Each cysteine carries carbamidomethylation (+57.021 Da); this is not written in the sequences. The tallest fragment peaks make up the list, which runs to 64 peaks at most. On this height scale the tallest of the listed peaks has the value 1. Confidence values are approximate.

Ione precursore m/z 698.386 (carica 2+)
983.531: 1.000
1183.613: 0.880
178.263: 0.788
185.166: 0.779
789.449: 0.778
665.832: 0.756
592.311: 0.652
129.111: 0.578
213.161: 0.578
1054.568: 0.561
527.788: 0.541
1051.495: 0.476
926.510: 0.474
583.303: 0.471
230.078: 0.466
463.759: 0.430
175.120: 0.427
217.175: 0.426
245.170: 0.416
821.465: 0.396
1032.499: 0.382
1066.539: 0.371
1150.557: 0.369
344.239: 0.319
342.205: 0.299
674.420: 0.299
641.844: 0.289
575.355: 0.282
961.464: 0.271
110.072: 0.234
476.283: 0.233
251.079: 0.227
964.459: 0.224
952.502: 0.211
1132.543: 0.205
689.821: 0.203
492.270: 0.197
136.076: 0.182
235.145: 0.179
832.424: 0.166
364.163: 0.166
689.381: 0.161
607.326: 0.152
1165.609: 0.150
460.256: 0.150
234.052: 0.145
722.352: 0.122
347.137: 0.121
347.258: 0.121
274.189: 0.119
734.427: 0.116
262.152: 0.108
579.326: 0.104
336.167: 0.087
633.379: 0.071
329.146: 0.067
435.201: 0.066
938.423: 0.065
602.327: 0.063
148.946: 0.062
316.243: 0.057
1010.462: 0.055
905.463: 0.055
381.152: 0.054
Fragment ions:
mz,ion
175.120,y1+ +R
262.152,y2+ +S
476.283,y4+ +TI
575.355,y5+ +V
674.420,y6+ +V
789.449,y7+ +D
926.510,y8+ +H
463.759,y8++
983.531,y9+ +G
492.270,y9++
1054.568,y10+ +A
527.788,y10++
1183.613,y11+ +E
592.311,y11++
641.844,y12++ +V
213.161,b2+ +LV
342.205,b3+ +E
607.326,b6+ +AGH
722.352,b7+ +D
1165.609,y11-H2O+
583.303,y11-H2O++
602.327,b12-H2O++
185.166,a2+
579.326,a6+
689.381,p-H2O++
381.152,internal-AGHD
110.072,immonium H
Candidate: LVEAGHDVVTISR (almost certain, 99%)
Elemental formula: C60H102N18O20
Calculated monoisotopic mass: 1394.7518 Da
Cleavages seen: 11 of 12
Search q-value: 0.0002
Protein match: Hypothetical conserved protein (RHE_CH01793, Q2K998)
Species: Rhizobium etli
Neutral mass: 1394.757 Da

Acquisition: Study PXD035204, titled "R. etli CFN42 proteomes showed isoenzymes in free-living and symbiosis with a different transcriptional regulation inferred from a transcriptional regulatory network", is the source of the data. The biological material was derived from Rhizobium etli CFN 42. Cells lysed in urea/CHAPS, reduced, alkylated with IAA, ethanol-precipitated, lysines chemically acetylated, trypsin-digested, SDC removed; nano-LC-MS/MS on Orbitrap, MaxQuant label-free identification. Experimental condition: strain: CFN42; material: bacteroids from root nodules; setting: symbiosis with Phaseolus vulgaris; time: 18 days post-inoculation. Enzyme used for proteolysis: trypsin. Instrument: LTQ; fragmentation: HCD.